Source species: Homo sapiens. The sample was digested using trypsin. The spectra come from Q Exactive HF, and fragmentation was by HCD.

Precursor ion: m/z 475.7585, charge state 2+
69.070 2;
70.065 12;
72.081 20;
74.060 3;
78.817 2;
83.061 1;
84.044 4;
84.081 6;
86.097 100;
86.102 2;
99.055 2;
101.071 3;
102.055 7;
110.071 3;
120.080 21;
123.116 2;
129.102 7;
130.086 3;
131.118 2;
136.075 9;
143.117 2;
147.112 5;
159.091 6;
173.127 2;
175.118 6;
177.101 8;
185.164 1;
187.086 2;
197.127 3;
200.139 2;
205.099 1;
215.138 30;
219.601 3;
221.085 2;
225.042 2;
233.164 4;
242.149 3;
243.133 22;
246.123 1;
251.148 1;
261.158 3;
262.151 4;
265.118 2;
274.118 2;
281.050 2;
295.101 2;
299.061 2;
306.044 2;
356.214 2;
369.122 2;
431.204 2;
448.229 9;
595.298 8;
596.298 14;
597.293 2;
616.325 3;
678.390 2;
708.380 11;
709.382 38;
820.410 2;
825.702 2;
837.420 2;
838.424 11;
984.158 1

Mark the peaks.
175.118: y1 +R, 262.151: y2 +S, 448.229: y3 +W, 595.298: y4 +F, 708.380: y5 +L, 837.420: y6 +E, 243.133: b2 +LE, 356.214: b3 +L, 431.204: y3-17, 215.138: a2, 233.164: LF-28 internal, 246.123: WS-28 internal, 261.158: LF internal, 274.118: WS internal, 84.044: imm E-18, 86.097: imm L/I, 102.055: imm E, 120.080: imm F, 159.091: imm W

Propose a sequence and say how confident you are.
LELFWSR
Certainty: 99%
Competing matches: none close

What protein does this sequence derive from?
Clathrin heavy chain 2 (CLTCL1, P53675), residues 1336 to 1342 (other genes whose proteins hold it: 1).

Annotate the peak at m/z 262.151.
Identity of m/z 262.151: y2 - the last 2 residues (SR), charge 1+.

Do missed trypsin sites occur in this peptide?
There are none.